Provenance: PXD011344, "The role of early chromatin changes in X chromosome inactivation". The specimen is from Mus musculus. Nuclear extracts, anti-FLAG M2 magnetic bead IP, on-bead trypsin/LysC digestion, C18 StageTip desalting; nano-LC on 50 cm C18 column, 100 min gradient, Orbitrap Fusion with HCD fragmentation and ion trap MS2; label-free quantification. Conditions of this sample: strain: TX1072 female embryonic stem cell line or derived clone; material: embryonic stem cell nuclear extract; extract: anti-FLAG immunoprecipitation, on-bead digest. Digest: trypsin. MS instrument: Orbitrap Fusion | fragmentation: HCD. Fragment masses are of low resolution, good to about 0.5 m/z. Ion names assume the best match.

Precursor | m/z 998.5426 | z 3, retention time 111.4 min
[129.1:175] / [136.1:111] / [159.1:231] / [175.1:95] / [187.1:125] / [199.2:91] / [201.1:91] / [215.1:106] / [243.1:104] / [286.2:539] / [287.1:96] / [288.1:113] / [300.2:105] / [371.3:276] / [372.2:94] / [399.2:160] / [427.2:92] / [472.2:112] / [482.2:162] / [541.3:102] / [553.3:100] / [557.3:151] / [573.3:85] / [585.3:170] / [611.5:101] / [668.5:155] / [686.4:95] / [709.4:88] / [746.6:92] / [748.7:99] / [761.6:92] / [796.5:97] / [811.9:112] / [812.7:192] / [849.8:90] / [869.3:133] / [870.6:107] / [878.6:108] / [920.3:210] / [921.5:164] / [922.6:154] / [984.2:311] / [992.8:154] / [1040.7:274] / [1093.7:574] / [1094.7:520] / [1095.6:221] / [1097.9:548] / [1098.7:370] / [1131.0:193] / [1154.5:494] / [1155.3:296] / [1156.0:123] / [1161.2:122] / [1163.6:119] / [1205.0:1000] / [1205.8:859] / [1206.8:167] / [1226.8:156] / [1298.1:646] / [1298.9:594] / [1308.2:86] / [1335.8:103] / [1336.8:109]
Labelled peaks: 175.1 y1 +R | 482.2 y4 +PLP | 553.3 y5 +A | 709.4 y7 +GV | 796.5 y8 +S | 1093.7 y11 +PSL | 611.5 y12^2+ +K | 1336.8 y13 +N[Deamidated] | 812.7 y15^2+ +TW | 869.3 y16^2+ +L | 984.2 y18^2+ +ET | 1040.7 y19^2+ +I | 1097.9 y20^2+ +D | 1154.5 y21^2+ +L | 1205.0 y22^2+ +T | 1298.1 y23^2+ +W | 286.2 b3 +LGD | 399.2 b4 +L | 585.3 b5 +W | 686.4 b6 +T | 371.3 a4 | 557.3 a5 | 992.8 prec-18^3+ | 159.1 immonium W
Best hit: LGDLWTLDIETLTWN[Deamidated]KPSLSGVAPLPR, probability 70%; alternatively LGDLWTLDIETLTWNKPSLSGVAPLPR picked at isotope +1, probability 5%; alternatively anything else, probability 25%